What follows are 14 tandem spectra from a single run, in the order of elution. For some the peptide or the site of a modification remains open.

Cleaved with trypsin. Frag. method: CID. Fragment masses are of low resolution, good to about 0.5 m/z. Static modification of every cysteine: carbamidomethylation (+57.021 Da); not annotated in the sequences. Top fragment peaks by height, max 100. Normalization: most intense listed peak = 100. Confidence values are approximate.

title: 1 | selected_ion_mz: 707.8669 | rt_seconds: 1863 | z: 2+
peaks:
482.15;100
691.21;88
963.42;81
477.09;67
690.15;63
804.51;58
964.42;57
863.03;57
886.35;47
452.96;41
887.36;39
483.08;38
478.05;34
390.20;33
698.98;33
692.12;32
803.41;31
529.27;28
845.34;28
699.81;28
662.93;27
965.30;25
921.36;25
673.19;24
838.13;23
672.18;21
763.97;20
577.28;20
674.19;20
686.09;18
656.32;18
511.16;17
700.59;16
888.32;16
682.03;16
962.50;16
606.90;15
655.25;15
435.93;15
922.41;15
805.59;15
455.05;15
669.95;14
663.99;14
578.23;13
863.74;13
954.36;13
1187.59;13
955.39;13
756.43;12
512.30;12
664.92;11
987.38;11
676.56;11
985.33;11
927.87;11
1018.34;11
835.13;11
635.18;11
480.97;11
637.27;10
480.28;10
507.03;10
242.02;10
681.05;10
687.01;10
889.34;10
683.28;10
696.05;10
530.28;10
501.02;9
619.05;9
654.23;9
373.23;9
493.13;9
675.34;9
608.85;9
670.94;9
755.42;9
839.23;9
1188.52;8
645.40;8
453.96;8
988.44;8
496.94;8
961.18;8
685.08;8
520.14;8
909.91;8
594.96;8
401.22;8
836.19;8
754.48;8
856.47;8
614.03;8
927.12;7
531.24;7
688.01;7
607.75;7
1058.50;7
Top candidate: KVEATPPDGMELK
How sure: high
Monoisotopic mass: 1413.7174 Da; Precursor mass error: +1.3 ppm; Bonds covered: 6 of 12; Precursor neutral mass: 1413.719 Da
Annotated peaks:
242.02,y2-H2O+
511.16,b5-H2O+
520.14,y4+
529.27,b5+
530.28,b5+ iso1
577.28,y5+
698.98,p-H2O++
886.35,y8+
987.38,y9+
988.44,y9+ iso1
1058.50,y10+
1187.59,y11+
1188.52,y11+ iso1

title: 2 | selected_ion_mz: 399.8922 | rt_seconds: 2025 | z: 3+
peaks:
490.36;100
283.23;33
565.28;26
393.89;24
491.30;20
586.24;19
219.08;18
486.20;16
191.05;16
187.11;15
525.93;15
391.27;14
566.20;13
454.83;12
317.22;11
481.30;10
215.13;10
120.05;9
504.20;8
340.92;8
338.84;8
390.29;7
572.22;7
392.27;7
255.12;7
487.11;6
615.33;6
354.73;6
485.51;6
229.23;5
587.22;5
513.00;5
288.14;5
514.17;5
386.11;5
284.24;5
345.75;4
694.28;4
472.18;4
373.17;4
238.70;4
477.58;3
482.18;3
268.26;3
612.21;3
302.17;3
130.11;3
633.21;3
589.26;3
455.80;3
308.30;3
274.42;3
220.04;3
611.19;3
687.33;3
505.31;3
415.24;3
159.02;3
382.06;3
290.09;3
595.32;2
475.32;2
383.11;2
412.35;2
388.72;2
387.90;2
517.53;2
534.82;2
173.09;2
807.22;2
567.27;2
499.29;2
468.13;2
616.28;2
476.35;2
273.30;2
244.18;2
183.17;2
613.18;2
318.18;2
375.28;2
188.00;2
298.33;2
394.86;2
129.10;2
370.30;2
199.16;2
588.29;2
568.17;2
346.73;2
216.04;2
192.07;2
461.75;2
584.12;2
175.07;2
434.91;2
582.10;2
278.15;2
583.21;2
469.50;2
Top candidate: FAATIEPAHLK
How sure: very high
Monoisotopic mass: 1196.6554 Da; Precursor mass error: -0.5 ppm; Bonds covered: 6 of 10; Precursor neutral mass: 1196.655 Da
Annotated peaks:
120.05,Imm-F
191.05,a2+
219.08,b2+
283.23,y5++
290.09,b3+
317.22,b6++
391.27,b4+
393.89,p-H2O+++
454.83,y8++
481.30,y9-H2O++
486.20,b5-H2O+
487.11,b5-H2O+ iso1
490.36,y9++
504.20,b5+
505.31,b5+ iso1
525.93,y10++
565.28,y5+
566.20,y5+ iso1
633.21,b6+
694.28,y6+

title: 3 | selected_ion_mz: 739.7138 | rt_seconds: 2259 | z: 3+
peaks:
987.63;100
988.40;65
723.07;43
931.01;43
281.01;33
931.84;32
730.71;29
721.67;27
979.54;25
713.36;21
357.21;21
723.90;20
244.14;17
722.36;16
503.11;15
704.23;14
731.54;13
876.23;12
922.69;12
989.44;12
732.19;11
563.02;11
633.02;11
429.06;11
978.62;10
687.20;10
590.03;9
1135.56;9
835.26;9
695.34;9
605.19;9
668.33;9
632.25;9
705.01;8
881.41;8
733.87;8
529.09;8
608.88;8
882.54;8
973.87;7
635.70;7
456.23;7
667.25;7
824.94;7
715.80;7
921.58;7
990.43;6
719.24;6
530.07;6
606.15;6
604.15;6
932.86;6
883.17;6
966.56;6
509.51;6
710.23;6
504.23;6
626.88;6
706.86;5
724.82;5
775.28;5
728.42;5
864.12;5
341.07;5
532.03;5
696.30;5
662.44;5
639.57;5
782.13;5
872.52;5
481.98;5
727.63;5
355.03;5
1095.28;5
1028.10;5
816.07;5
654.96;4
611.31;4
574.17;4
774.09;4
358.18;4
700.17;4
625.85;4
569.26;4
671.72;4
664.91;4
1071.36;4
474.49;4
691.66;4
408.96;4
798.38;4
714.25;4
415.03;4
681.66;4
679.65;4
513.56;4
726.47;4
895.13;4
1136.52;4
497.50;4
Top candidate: GHAPDGQNVAAEGQQSTIVIPK
How sure: very high
Monoisotopic mass: 2216.1186 Da; Precursor mass error: +0.5 ppm; Bonds covered: 6 of 21; Precursor neutral mass: 2216.120 Da
Annotated peaks:
244.14,y2+
357.21,y3+
358.18,y3+ iso1
456.23,y4+
569.26,y5+
730.71,b15++
876.23,b9+
881.41,b18++
931.01,b19++
978.62,b20-H2O++
987.63,b20++

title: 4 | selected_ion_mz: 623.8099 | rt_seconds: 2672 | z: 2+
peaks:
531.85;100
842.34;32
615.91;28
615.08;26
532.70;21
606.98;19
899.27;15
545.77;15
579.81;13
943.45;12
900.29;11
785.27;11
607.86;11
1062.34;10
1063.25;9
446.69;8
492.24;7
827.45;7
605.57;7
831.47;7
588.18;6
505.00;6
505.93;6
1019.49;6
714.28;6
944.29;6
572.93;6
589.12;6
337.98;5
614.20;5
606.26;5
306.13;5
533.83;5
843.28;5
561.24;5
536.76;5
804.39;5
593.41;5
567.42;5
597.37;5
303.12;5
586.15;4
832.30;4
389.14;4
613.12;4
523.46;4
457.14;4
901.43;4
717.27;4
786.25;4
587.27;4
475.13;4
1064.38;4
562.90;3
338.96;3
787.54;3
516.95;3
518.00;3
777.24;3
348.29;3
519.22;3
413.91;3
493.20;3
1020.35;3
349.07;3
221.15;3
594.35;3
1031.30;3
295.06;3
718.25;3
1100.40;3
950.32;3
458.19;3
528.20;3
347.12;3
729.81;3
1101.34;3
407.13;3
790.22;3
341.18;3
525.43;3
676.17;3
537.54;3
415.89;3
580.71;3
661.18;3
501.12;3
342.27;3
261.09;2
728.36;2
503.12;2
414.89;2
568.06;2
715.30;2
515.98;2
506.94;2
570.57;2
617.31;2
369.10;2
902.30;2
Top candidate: LAYGGAQEYFK
How sure: moderate
Not ruled out: IAYGGAQEYFK [very low]
I/L variants: identical fragment masses.
Precursor neutral mass: 1245.605 Da
Annotated peaks for the first candidate:
457.14,y3+
531.85,y9++
586.15,y4+
661.18,b7+
714.28,y5+
715.30,y5+ iso1
785.27,y6+
786.25,y6+ iso1
790.22,b8+
842.34,y7+
843.28,y7+ iso1
899.27,y8+
900.29,y8+ iso1
1062.34,y9+
1100.40,b10+

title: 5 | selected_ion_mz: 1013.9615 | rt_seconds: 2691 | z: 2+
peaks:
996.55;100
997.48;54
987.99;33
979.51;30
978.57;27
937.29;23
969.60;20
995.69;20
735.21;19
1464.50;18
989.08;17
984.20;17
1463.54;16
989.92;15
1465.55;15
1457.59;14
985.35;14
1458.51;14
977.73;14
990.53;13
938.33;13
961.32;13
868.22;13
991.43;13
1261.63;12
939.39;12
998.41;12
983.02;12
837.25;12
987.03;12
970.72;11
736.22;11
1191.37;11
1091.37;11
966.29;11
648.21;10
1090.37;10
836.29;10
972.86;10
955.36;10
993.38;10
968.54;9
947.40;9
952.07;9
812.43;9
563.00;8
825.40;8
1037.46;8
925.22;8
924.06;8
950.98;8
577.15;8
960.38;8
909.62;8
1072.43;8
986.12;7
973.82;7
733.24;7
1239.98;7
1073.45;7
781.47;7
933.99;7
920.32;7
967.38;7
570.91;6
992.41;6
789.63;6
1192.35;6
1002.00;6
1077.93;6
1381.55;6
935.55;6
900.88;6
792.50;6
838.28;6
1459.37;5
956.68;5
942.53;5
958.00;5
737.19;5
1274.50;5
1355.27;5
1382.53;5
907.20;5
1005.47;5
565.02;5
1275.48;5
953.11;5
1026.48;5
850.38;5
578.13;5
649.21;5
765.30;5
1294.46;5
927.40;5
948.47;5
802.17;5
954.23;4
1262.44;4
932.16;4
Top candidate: AADLFQSEEVTTSANQCR
How sure: very high
Monoisotopic mass: 2025.9062 Da; Precursor mass error: +1.1 ppm; Bonds covered: 8 of 17; Precursor neutral mass: 2025.908 Da
Annotated peaks:
577.15,y4+
648.21,y5+
649.21,y5+ iso1
733.24,b7+
735.21,y6+
736.22,y6+ iso1
836.29,y7+
920.32,y8-NH3+
937.29,y8+
938.33,y8+ iso1
978.57,y17++
1072.43,b10-H2O+
1090.37,b10+
1191.37,b11+
1192.35,b11+ iso1
1274.50,b12-H2O+
1294.46,y11+
1381.55,y12+
1382.53,y12+ iso1

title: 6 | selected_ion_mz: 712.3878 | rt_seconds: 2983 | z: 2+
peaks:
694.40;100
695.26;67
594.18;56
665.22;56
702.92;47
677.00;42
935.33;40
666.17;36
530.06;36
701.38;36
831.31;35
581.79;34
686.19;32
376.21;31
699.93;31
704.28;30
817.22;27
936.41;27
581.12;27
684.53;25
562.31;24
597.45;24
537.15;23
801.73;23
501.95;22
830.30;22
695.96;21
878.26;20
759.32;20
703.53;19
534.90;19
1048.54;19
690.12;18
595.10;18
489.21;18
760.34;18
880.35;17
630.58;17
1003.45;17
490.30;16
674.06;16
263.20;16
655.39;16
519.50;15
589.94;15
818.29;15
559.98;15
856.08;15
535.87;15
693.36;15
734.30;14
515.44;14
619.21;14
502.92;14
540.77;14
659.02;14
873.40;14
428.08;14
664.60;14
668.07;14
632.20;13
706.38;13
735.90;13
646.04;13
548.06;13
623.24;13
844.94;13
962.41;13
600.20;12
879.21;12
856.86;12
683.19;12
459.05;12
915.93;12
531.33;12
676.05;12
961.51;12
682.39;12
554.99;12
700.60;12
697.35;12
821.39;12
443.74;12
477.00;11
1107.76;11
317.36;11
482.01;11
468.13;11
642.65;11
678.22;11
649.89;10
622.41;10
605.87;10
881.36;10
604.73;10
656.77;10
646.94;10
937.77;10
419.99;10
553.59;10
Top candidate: YVIIGGGVAGGYAAR
How sure: very high
Monoisotopic mass: 1422.7619 Da; Precursor mass error: -0.6 ppm; Bonds covered: 8 of 14; Precursor neutral mass: 1422.761 Da
Annotated peaks:
376.21,b3+
489.21,b4+
537.15,y5+
581.79,y13++
594.18,y6+
595.10,y6+ iso1
665.22,y7+
703.53,p-H2O++
759.32,b8+
821.39,y9+
830.30,b9+
878.26,y10+
879.21,y10+ iso1
935.33,y11+
936.41,y11+ iso1
1048.54,y12+

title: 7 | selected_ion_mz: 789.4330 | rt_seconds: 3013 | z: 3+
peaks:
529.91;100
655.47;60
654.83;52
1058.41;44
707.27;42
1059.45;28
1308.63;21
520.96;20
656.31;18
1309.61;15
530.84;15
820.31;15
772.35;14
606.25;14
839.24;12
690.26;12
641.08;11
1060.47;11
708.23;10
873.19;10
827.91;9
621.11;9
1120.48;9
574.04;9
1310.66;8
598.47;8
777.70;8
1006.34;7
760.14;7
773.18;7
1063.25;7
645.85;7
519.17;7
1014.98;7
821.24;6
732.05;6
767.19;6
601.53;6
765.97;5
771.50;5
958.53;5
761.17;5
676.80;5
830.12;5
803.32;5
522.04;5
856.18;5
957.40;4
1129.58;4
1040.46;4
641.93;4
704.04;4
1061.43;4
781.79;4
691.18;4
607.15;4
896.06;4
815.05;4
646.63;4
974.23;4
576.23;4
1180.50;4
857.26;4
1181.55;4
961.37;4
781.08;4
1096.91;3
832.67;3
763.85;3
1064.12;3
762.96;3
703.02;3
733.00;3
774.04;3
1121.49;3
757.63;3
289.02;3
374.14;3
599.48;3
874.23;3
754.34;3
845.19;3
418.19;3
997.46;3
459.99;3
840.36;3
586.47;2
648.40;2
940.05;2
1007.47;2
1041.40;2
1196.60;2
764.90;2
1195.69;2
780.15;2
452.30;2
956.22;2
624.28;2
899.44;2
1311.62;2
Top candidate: KIPIGPPPPPSGGLPGTLNSDQAR
How sure: very high
Monoisotopic mass: 2365.2754 Da; Precursor mass error: +0.8 ppm; Bonds covered: 9 of 23; Precursor neutral mass: 2365.277 Da
Annotated peaks:
374.14,y3+
452.30,b4+
529.91,y10++
576.23,y5+
606.25,b6+
607.15,b6+ iso1
654.83,b14++
690.26,y6+
691.18,y6+ iso1
772.35,a8+
803.32,y7+
839.24,b18++
961.37,y9+
1058.41,y10+
1059.45,y10+ iso1
1120.48,b12-H2O+
1121.49,b12-H2O+ iso1
1195.69,b13+
1308.63,b14+
1309.61,b14+ iso1

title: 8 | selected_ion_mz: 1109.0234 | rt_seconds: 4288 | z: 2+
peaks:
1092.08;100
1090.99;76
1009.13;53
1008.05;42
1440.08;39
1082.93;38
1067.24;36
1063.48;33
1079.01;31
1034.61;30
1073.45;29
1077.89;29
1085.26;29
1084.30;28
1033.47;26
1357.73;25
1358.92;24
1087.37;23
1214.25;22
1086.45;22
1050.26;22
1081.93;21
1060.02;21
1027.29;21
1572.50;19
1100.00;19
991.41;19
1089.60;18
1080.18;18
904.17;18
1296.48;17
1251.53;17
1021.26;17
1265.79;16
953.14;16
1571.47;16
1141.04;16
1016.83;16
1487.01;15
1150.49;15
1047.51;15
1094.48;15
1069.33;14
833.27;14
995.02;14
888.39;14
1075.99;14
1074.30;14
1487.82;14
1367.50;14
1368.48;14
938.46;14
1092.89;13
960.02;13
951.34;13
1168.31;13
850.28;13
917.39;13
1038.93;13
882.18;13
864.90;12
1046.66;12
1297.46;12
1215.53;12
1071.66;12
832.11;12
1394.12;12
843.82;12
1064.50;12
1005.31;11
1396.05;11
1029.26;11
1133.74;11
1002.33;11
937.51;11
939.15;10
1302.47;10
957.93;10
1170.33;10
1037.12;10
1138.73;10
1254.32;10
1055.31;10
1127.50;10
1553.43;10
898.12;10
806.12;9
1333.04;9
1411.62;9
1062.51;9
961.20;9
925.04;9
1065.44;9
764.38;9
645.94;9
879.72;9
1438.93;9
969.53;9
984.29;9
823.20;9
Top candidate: ALYNALGFAQTNFQNEMER
How sure: very high
Monoisotopic mass: 2216.0321 Da; Precursor mass error: +0.1 ppm; Bonds covered: 5 of 18; Precursor neutral mass: 2216.032 Da
Annotated peaks:
850.28,b8+
1067.24,y8+
1100.00,p-H2O++
1150.49,b11+ or y9-H2O+
1168.31,y9+
1296.48,y10+
1297.46,y10+ iso1
1367.50,y11+
1368.48,y11+ iso1
1411.62,b13+

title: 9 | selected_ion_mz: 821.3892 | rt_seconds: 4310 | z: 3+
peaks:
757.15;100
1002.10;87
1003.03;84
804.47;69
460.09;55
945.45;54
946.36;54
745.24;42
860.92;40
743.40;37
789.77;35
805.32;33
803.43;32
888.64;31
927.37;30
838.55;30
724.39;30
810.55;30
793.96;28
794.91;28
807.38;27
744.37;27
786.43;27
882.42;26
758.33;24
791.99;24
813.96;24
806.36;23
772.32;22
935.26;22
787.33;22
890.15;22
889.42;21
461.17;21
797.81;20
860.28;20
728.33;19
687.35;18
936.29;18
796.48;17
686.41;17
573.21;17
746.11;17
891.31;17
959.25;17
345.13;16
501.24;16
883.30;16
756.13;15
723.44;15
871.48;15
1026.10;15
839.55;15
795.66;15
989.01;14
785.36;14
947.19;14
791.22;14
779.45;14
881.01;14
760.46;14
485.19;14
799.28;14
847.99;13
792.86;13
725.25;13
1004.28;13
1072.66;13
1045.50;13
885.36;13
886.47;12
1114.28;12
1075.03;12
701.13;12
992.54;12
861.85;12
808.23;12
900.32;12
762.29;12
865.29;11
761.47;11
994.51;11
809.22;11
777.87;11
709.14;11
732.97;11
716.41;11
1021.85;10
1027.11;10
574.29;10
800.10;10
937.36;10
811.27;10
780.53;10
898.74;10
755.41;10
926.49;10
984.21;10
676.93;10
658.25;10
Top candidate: YGYNAATGQYEDLMAAGIIDPTK
How sure: high
Monoisotopic mass: 2461.1471 Da; Precursor mass error: -0.6 ppm; Bonds covered: 8 of 22; Precursor neutral mass: 2461.146 Da
Annotated peaks:
345.13,y3+
460.09,y4+
461.17,y4+ iso1
573.21,y5+
686.41,y6+
687.35,y13++
743.40,y7+
789.77,b14++
885.36,y9+
888.64,b17++
926.49,b9+
945.45,b18++
1002.10,b19++

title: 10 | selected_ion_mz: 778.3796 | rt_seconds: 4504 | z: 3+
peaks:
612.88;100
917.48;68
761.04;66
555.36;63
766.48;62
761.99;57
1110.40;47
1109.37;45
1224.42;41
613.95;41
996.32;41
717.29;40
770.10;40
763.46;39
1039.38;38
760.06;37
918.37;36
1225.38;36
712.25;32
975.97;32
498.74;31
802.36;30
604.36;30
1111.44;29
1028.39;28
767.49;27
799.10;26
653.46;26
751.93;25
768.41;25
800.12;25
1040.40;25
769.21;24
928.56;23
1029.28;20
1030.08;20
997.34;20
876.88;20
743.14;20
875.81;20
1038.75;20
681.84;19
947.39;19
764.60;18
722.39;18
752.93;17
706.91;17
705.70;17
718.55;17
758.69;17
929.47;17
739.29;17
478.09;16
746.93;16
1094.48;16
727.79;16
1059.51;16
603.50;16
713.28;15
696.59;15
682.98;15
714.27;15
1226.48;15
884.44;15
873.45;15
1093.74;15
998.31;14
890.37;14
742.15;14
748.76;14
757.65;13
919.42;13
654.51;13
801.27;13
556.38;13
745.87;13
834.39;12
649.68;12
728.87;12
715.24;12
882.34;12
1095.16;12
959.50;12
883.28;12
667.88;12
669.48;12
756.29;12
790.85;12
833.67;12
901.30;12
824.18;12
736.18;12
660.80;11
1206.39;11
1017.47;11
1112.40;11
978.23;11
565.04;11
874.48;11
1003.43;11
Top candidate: LAM[Oxidation]QEFM[Oxidation]ILPVGATSFSEAMK
How sure: very high
Monoisotopic mass: 2332.1153 Da; Precursor mass error: +0.7 ppm; Bonds covered: 10 of 20; Precursor neutral mass: 2332.117 Da
Annotated peaks:
478.09,y4+
612.88,y12++
653.46,b11++
669.48,y13++
681.84,b12++
712.25,y6+
713.28,y6+ iso1
717.29,b13++
736.18,b6+
802.36,b15-H2O++
928.56,b17++ or y17-H2O++
996.32,b8+
997.34,b8+ iso1
1028.39,y10+
1029.28,y10+ iso1
1109.37,b9+
1110.40,y20++
1206.39,b10+
1224.42,y12+
1225.38,y12+ iso1

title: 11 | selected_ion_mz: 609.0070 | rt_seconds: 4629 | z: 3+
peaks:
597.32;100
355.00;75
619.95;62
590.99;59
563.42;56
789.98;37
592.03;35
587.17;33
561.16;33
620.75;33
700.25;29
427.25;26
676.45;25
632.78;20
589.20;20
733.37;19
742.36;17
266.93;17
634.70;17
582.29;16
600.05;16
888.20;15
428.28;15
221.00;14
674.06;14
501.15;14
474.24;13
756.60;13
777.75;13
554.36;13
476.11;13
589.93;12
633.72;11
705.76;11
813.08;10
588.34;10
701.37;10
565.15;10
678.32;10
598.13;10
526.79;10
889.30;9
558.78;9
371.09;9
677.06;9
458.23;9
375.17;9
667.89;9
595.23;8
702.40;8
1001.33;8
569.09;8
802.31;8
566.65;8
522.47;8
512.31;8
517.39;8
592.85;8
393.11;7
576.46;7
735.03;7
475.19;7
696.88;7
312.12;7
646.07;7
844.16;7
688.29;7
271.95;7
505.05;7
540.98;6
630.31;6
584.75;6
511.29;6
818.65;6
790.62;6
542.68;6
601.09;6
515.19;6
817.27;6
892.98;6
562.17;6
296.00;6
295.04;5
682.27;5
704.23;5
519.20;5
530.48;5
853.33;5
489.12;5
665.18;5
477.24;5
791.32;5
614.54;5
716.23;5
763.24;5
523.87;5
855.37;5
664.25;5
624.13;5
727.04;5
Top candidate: ATTEALLPLLQLSDSPR
How sure: very high
Monoisotopic mass: 1823.9993 Da; Precursor mass error: -0.1 ppm; Bonds covered: 6 of 16; Precursor neutral mass: 1823.999 Da
Annotated peaks:
458.23,y8++
474.24,y4+ or b5+
561.16,y5+
562.17,y5+ iso1
563.42,y10++
569.09,b6-H2O+
587.17,b6+
588.34,b6+ iso1
619.95,y11++
632.78,b12++
674.06,y6+
676.45,y12++ or b13++
682.27,b7-H2O+
700.25,b7+
701.37,b7+ iso1
802.31,y7+

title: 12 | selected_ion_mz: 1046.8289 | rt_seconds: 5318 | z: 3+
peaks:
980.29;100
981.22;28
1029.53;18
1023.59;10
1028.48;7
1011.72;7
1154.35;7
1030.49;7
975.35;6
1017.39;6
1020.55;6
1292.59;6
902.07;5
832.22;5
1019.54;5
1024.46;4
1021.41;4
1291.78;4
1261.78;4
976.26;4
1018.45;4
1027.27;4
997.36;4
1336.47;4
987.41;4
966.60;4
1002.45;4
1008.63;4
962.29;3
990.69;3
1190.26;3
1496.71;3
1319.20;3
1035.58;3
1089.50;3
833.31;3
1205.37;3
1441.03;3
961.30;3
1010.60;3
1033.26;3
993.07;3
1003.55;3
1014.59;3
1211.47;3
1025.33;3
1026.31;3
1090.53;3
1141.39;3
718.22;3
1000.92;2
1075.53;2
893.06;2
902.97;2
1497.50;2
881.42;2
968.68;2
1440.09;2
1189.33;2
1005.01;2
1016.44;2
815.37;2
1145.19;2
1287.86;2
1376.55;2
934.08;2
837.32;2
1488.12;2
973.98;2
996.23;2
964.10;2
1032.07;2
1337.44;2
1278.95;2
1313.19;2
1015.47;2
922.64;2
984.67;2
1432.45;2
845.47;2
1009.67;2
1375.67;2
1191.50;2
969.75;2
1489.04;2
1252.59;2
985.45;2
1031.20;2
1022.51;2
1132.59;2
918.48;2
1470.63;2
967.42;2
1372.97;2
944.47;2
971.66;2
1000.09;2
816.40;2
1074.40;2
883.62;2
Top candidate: EKGAEPSEFEESVAQALFDLENTNNELK
How sure: moderate
Not ruled out: EKGAEPTEFEESVGQALFDLENTNNELK [very low]
Different peptides fit this precursor.
Precursor neutral mass: 3137.465 Da
Annotated peaks for the first candidate:
718.22,y6+
832.22,y7+
833.31,y7+ iso1
961.30,y8+
1023.59,b19-H2O++
1336.47,y11+
1337.44,y11+ iso1

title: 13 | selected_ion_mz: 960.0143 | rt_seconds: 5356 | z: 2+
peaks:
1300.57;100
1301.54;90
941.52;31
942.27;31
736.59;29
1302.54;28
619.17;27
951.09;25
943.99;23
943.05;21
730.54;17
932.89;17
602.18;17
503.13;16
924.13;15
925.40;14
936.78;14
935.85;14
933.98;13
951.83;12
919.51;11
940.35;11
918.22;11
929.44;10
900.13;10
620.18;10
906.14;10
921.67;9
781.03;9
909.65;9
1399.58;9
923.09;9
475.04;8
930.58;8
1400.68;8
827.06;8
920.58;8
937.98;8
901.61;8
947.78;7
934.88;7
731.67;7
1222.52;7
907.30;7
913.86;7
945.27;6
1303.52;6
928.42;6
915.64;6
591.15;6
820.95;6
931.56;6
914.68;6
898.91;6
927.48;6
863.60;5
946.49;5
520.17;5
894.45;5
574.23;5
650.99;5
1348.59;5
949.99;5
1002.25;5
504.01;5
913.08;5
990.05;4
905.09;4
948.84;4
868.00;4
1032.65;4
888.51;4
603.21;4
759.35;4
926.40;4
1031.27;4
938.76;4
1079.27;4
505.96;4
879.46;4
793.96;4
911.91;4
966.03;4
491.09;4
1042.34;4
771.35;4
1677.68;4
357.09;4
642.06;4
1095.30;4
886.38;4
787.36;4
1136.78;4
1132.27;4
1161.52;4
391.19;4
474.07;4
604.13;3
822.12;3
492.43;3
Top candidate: QLDYVPATIMALEEVVK
How sure: very high
Monoisotopic mass: 1918.0122 Da; Precursor mass error: +1.0 ppm; Bonds covered: 7 of 16; Precursor neutral mass: 1918.014 Da
Annotated peaks:
357.09,b3+
474.07,y4+
503.13,b4-NH3+
504.01,b4-NH3+ iso1
520.17,b4+
591.15,a5+
602.18,b5-NH3+ or y11++
619.17,b5+
620.18,b5+ iso1
759.35,a7+
888.51,b8+
918.22,y8+
951.09,p-H2O++
951.83,p-NH3++
1300.57,y12+
1301.54,y12+ iso1
1399.58,y13+
1400.68,y13+ iso1
1677.68,y15+

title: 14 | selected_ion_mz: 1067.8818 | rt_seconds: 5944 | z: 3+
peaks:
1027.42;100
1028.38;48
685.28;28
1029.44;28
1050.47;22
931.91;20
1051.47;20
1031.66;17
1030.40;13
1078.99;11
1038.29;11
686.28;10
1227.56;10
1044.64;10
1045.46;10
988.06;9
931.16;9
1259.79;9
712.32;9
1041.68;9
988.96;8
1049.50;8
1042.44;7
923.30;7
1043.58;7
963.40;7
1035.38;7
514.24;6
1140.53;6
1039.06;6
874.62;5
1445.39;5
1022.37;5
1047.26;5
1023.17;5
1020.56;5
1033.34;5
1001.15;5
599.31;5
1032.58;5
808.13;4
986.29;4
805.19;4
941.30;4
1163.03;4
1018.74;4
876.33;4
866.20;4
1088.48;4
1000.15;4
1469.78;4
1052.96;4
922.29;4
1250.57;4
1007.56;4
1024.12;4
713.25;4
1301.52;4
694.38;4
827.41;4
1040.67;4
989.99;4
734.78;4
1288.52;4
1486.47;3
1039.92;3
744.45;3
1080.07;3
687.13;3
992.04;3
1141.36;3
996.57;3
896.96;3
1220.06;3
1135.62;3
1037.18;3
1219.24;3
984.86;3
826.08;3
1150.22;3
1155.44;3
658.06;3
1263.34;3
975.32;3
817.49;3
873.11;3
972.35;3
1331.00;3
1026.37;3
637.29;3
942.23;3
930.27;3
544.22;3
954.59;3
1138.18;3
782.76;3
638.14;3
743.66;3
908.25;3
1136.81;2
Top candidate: LVADSLINDCAQSVFDLISLPGGMPGAATLR
How sure: high
Monoisotopic mass: 3200.6210 Da; Precursor mass error: +0.8 ppm; Bonds covered: 7 of 30; Precursor neutral mass: 3200.624 Da
Annotated peaks:
599.31,b6+
685.28,y7+
686.28,y7+ iso1
712.32,b7+
713.25,b7+ iso1
931.91,b17++
988.06,b18++
1027.42,y11+
1028.38,y11+ iso1
1031.66,b19++
1078.99,b20-H2O++
1140.53,y12+
1141.36,y12+ iso1
1227.56,y13+